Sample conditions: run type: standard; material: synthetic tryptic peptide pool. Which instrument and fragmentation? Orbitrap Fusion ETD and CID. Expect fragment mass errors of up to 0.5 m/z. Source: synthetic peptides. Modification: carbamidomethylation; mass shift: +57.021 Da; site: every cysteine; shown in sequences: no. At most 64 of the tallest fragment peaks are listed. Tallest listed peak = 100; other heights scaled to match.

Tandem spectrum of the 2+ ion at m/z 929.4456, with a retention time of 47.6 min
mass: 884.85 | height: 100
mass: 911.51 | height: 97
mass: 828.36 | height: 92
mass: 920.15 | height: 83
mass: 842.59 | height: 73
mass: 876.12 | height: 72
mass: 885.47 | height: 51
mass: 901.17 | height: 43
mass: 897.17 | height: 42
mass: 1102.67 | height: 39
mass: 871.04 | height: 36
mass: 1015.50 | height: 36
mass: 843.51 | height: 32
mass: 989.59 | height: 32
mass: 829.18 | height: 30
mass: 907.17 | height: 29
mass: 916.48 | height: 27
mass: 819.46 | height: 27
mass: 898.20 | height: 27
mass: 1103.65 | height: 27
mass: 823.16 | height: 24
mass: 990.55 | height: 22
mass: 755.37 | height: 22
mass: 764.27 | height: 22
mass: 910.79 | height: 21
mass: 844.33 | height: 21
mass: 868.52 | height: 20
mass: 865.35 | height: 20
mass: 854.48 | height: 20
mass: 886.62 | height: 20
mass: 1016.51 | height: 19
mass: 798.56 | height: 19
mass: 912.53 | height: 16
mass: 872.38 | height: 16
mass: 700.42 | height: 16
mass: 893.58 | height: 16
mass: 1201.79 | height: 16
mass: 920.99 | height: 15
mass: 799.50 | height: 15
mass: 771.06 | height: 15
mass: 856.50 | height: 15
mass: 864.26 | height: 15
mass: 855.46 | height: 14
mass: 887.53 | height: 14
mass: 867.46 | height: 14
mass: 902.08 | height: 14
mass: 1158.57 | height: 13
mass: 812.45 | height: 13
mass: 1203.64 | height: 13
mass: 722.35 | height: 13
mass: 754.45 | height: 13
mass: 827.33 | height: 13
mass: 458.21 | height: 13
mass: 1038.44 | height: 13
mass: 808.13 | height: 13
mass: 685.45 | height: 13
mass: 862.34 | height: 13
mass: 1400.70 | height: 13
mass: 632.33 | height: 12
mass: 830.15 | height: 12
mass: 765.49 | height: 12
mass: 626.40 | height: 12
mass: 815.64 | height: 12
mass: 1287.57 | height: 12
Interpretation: SLQELEELNM(ox)HLSDIA
Assignment confidence: high
Lower-ranked matches: none close
Modifications: oxidation on M10; Precursor error: -3.2 ppm; Matched intensity: 24%; Cleavages seen: 7 of 15; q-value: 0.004; Peptide ends: one end was not made by the enzyme; Order not shown by the fragments: S1-E4, E7-L8, N9-M10, H11-D14
Annotation: 458.21: b4; 700.42: b6; 812.45: b7-NH3; 828.36: b14++; 884.85: b15++; 916.48: y8; 920.15: p-H2O++; 1038.44: b9-H2O; 1158.57: y10; 1203.64: b10; 1287.57: y11; 1400.70: y12